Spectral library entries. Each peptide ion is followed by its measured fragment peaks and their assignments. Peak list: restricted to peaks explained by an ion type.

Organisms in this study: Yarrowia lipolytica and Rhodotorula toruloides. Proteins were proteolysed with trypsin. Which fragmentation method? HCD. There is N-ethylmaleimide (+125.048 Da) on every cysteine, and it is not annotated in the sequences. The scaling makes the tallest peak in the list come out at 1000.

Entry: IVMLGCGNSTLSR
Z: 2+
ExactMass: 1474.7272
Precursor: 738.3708
masses: [1019.4571, 1263.5830, 1132.5414, 213.1599, 185.1648, 962.4364, 344.2007, 734.3771, 632.2958, 217.1369, 566.7767, 245.1317, 563.3149, 677.3585, 1362.6571, 262.1509, 302.1541, 457.2840, 476.2847, 175.1191, 231.1165, 729.3701, 1002.4286, 429.2902, 203.1211, 514.3035, 375.2358, 486.3138, 510.2312, 215.1378]
heights: [1000, 553, 444, 443, 312, 228, 223, 163, 152, 144, 87, 70, 44, 44, 42, 41, 33, 29, 28, 27, 26, 25, 25, 24, 22, 21, 18, 16, 15, 14]
ann: ["y9", "y11", "y10", "b2", "a2", "y8", "b3", "y7", "y11 2+", "internal ML-CO", "y10 2+", "internal ML", "y5", "y6", "y12", "y2", "internal MLG", "b4", "y4", "y1", "internal VM", "precursor-H2O 2+", "y9-NH3", "a4", "internal VM-CO", "b5", "y3", "a5", "y9 2+", "internal TL"]
Confidence: 99%